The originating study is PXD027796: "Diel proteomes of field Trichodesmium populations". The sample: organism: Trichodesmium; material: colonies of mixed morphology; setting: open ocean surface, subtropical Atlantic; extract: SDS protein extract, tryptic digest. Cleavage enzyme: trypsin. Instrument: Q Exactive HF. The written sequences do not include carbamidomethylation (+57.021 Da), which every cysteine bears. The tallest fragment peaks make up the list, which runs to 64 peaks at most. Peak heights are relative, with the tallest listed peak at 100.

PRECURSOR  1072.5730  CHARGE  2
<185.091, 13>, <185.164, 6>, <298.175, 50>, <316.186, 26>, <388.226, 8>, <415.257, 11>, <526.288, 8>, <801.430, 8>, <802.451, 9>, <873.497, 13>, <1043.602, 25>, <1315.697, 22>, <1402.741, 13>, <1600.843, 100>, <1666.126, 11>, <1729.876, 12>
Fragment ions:
388.226 → y(4)
802.451 → y(8)
873.497 → y(9) +A
1043.602 → y(11) +GI
1315.697 → y(14) +GNT
1402.741 → y(15) +S
1600.843 → y(17) +PT
1729.876 → y(18) +E
316.186 → b(3) +TTL
415.257 → b(4) +V
185.091 → b(2)-H2O
298.175 → b(3)-H2O
526.288 → b(5)-H2O
Peptide matches:
1) TTLVEPTSGNTGIALAMVAAAR (prob. 90%)
PTMs: none | Chemical formula: C91H158N26O31S | Monoisotopic mass: 2143.1307 Da | Mass error: +0.3 ppm | Explained intensity: 93% | Bond coverage: 9 of 21 | Order not shown by the fragments: T1-L3, P6-T7, G9-T11, G12-I13, L15-V18, A19-R22